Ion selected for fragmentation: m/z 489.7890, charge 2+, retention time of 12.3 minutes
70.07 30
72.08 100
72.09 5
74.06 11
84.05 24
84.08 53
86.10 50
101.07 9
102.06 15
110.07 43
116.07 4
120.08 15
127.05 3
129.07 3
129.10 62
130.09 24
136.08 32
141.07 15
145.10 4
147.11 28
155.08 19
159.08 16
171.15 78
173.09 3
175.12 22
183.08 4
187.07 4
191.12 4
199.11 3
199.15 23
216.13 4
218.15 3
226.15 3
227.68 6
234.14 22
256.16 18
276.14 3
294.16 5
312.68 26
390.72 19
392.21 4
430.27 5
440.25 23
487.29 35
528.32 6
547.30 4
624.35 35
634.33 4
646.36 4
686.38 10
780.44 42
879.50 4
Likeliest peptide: VVGVHGPVSK
Confidence: very high
Theoretical neutral mass: 977.5658 Da
Error: -2.4 ppm
Bond coverage: 9 of 9
Precursor neutral mass: 977.563 Da
Stretches of unproven order: none
Annotated peaks:
70.07 30 immonium P
72.08 100 immonium V
72.09 5 n/a
74.06 11 n/a
84.05 24 n/a
84.08 53 immonium K-NH3
86.10 50 n/a
101.07 9 n/a
102.06 15 n/a
110.07 43 immonium H
116.07 4 n/a
120.08 15 n/a
127.05 3 n/a
129.07 3 n/a
129.10 62 y1-H2O
130.09 24 y1-NH3
136.08 32 n/a
141.07 15 n/a
145.10 4 n/a
147.11 28 y1
155.08 19 int(GP)
159.08 16 n/a
171.15 78 a2
173.09 3 n/a
175.12 22 n/a
183.08 4 n/a
187.07 4 n/a
191.12 4 n/a
199.11 3 n/a
199.15 23 b2
216.13 4 y2-H2O
218.15 3 n/a
226.15 3 n/a
227.68 6 n/a
234.14 22 y2
256.16 18 b3
276.14 3 n/a
294.16 5 int(GVH)
312.68 26 y6 2+
390.72 19 y8 2+
392.21 4 n/a
430.27 5 y4
440.25 23 y9 2+
487.29 35 y5
528.32 6 n/a
547.30 4 n/a
624.35 35 y6
634.33 4 n/a
646.36 4 b7
686.38 10 n/a
780.44 42 y8
879.50 4 y9

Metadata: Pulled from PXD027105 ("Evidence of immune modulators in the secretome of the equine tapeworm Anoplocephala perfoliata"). Experimental condition: organism: Anoplocephala perfoliata; material: excretory-secretory products (culture supernatant of adult worms); medium: supplemented DMEM; time: 5 h in vitro maintenance. The protease used was trypsin. Instrument: Q Exactive HF.